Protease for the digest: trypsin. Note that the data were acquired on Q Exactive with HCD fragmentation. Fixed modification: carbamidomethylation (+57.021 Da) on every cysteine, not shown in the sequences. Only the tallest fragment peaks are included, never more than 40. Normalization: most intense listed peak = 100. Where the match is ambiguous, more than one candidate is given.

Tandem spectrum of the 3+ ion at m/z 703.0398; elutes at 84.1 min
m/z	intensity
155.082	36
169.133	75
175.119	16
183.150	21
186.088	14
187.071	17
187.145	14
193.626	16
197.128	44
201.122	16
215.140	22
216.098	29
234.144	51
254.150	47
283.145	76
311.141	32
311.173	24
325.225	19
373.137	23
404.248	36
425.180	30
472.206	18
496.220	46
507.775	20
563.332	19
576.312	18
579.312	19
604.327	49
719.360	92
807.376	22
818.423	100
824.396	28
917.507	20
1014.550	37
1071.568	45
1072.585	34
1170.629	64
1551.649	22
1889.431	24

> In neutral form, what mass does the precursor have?
That works out to 2106.098 Da: (m/z − 1.00728) × 3.

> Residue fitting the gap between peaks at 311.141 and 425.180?
The difference is 114.039, which corresponds to asparagine (N), residue mass 114.043.

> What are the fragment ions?
y2: 234.14
y4: 404.25
y6: 604.33
y7: 719.36
y8: 818.42
y9: 917.51
y10: 1014.55
y10²⁺: 507.78
y11: 1071.57
y12: 1170.63
b2: 311.14
b3: 425.18
b4: 496.22
b7: 824.40
y4-H2O²⁺: 193.63
b7-NH3: 807.38
a2: 283.15
internal-GP: 155.08
internal-PV-CO: 169.13
internal-NA: 186.09
internal-DA: 187.07
internal-TI-CO: 187.15
internal-PV: 197.13
internal-IS: 201.12
internal-TI: 215.14
internal-NT: 216.10
internal-VGP: 254.15
internal-DAEG: 373.14

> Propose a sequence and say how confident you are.
FYNALNTIVGPVVDAEGISK
Chance of being right: 0.99

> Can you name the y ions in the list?
y2, y4, y6, y7, y8, y9, y10, y11 and y12.

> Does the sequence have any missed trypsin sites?
None were missed.